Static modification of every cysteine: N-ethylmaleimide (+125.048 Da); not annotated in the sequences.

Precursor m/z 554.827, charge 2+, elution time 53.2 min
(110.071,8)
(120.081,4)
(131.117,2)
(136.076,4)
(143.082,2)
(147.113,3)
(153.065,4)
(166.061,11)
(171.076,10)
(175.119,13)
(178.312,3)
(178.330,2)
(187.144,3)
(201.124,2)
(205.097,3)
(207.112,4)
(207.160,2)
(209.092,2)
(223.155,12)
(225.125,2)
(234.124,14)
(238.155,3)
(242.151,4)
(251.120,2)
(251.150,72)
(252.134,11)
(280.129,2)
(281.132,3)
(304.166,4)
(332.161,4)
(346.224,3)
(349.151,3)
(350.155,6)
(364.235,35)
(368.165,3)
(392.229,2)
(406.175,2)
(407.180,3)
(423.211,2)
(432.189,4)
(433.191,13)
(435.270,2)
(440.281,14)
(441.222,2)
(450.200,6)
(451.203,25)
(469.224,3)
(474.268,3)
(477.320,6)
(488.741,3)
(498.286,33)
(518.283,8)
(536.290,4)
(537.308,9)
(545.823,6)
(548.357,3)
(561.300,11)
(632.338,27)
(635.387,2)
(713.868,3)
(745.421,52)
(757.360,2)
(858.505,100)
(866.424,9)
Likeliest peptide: LHLLASIADR (confidence 99%)
Formula: C49H85N15O14
Matched intensity: 62%
Bond coverage: 7 of 9
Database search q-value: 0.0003
Measured neutral mass: 1107.639 Da
Annotation:
y1: 175.119
y4: 474.268
y5: 561.300
y6: 632.338
y7: 745.421
y8: 858.505
y9++: 498.286
b2: 251.150
b3: 364.235
b4: 477.320
b5: 548.357
b6: 635.387
b3-H2O: 346.224
a2: 223.155
precursor-H2O++: 545.823
int SI: 201.124
int HLLA: 435.270
immonium H: 110.071

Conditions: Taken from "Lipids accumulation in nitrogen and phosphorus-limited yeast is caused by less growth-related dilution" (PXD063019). Organisms in this study: Yarrowia lipolytica and Rhodotorula toruloides. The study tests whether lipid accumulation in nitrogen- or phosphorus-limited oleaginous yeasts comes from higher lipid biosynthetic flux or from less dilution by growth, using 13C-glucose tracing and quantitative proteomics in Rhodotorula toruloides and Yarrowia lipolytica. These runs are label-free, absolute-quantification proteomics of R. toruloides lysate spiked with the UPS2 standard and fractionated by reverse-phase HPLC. Sample details: strain: IFO0880; material: cells; method: label-free data-dependent acquisition, Orbitrap Fusion Lumos. The digesting enzyme was trypsin. Fragmentation mode: HCD.